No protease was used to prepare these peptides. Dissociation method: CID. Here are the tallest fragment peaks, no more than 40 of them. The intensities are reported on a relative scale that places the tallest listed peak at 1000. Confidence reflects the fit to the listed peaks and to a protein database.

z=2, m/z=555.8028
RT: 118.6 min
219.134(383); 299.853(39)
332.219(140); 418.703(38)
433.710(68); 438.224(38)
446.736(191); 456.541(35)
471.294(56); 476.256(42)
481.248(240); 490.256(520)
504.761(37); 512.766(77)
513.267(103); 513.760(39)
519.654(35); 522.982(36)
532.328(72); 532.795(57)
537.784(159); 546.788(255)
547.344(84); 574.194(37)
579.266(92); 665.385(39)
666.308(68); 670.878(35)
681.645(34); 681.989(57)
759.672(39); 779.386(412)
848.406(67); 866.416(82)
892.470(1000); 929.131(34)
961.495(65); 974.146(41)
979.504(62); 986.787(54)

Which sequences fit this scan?
#1 YRQMSIISL (prob. 0.98)

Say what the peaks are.
219.13 y2+, 332.22 y3+, 438.22 b7-NH3++, 446.74 b7++, 481.25 b8-H2O++, 490.26 b8++, 532.33 y5+, 546.79 precursor-H2O++, 579.27 b4+, 666.31 b5+, 779.39 b6+, 892.47 b7+, 961.50 b8-H2O+, 979.50 b8+

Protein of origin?
Dedicator of cytokinesis protein 2 (DOCK2, Q92608), residues 1640 to 1648.

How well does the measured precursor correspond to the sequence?
The calculated m/z equals 555.8024; accordingly, the error equals +0.7 ppm.

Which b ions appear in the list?
b4, b5, b6, b7 and b8.

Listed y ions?
y2, y3 and y5.